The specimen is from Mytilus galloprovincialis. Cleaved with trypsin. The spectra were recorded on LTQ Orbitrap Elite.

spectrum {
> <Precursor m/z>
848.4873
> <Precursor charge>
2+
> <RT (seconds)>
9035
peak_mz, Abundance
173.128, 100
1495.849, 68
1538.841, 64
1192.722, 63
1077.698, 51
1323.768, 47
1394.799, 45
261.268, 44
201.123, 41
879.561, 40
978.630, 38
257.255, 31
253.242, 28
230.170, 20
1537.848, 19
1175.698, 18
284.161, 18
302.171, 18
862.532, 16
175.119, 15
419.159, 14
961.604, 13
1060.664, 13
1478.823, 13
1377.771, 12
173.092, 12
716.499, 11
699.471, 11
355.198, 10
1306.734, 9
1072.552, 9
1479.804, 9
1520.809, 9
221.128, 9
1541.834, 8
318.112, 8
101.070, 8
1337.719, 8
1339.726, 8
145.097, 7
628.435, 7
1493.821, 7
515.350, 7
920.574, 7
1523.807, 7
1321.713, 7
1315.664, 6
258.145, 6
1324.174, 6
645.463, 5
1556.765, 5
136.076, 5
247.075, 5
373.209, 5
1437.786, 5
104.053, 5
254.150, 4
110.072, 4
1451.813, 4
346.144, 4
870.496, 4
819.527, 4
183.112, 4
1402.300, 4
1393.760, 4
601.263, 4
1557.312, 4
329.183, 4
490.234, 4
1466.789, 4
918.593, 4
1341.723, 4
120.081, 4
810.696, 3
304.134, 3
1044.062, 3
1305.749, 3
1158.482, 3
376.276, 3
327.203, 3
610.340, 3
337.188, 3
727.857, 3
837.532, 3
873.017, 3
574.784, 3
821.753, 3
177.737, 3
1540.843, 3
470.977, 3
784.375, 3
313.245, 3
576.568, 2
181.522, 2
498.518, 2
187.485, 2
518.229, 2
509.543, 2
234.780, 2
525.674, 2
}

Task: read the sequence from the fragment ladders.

With a charge of 2+, the precursor at m/z 848.4873 amounts to 1694.960 Da as a neutral molecule.

y series, C-terminal residue first, counted from water plus a proton (19.018):
y1 175.119: +156.101 = R
y3 645.463: +470.344 = possibly K(+229.16) + L/I
y4 716.499: +71.036 = A
y5 879.561: +163.062 = Y
y6 978.630: +99.069 = V
y7 1077.698: +99.068 = V
y8 1192.722: +115.024 = D
y9 1323.768: +131.046 = M
y10 1394.799: +71.031 = A
y11 1495.849: +101.050 = T
Subtract the last y ion from the whole peptide (MH+): 200.12 = possibly L/I + S, or T + V

b fragments, read from the N-terminus, starting with one proton (1.007):
b2 201.123: +200.116 = possibly L/I + S, or T + V
b3 302.171: +101.048 = T
b4 373.209: +71.038 = A

Together the steps give <gap 200.116>TAMDVVYA<gap 470.344>R, with each open stretch written as its mass.

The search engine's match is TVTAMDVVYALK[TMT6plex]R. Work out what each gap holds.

TV accounts for the 200.116 gap (calc. 200.116).
LK[TMT6plex] accounts for the 470.344 gap (calc. 470.342).
Peptide mass: 1694.959 Da (calculated).

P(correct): 0.99
Fragment assignments:
Imm-M: 104.053
Imm-Y: 136.076
int(TA-CO): 145.097
int(TA): 173.092
a2: 173.128
y1: 175.119
b2-H2O: 183.112
b2: 201.123
whole tag: 230.170
int(MD): 247.075
b3-H2O: 284.161
b3: 302.171
int(TAM): 304.134
int(AMD): 318.112
int(MDV): 346.144
b4-H2O: 355.198
b4: 373.209
int(TAMD): 419.159
y2-NH3: 515.350
b6-H2O: 601.263
y3-NH3: 628.435
y3: 645.463
y4-NH3: 699.471
y4: 716.499
y5-NH3: 862.532
y5: 879.561
y6-NH3: 961.604
y6: 978.630
y7-NH3: 1060.664
y7: 1077.698
y8-NH3: 1175.698
y8: 1192.722
y9-H2O: 1305.749
y9-NH3: 1306.734
y9: 1323.768
y10-NH3: 1377.771
y10: 1394.799
y11-NH3: 1478.823
y11: 1495.849